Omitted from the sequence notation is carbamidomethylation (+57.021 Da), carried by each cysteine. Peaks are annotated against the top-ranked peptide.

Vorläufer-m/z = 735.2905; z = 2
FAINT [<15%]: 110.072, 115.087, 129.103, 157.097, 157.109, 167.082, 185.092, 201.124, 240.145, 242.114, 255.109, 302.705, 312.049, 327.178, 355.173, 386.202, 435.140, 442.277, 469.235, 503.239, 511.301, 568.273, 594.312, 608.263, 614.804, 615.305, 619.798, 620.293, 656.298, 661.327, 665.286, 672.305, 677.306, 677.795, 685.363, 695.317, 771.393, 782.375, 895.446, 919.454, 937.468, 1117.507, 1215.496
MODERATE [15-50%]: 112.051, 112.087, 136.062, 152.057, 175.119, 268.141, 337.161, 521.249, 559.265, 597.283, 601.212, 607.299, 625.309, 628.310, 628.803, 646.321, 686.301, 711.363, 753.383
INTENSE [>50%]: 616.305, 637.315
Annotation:
175.12 y1 +R
771.39 y6
386.20 y6++
268.14 b2 +(-17.03)-QR
435.14 b3 +S(+79.97)
157.11 y1-H2O
753.38 y6-H2O
937.47 y8-H3PO4
469.24 y8-H3PO4++
337.16 b3-H3PO4
601.21 b5-H3PO4
240.15 a2
686.30 p-H3PO4++
597.28 int. PPRMD
112.09 immonium R-NH3
Top candidate: (-17.03)-QRS(+79.97)PS(+79.97)PPRMDR
ID confidence: 90%
Alternatives: none close
Precursor error: -1.3 ppm
Matched intensity: 27%
Backbone bonds with an ion: 4 of 10
Protein: DUF8035 domain-containing protein (NCU00627, Q7SI25)
Position in protein: 141-151
Order not shown by the fragments: Q1-R2, P4-S5, P6-D10

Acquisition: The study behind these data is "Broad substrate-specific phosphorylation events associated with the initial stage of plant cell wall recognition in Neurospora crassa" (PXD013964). Sample source (organism): Neurospora crassa. Experimental condition: strain: FGSC 2489; genotype: wild type; medium: Vogel's salts, pre-grown on 2% sucrose; treatment: glucomannodextrins; dose: 2 mM; time: 2 minute; extract: IMAC phosphopeptide enrichment. Proteolysis: trypsin. The measurements were made on Q Exactive.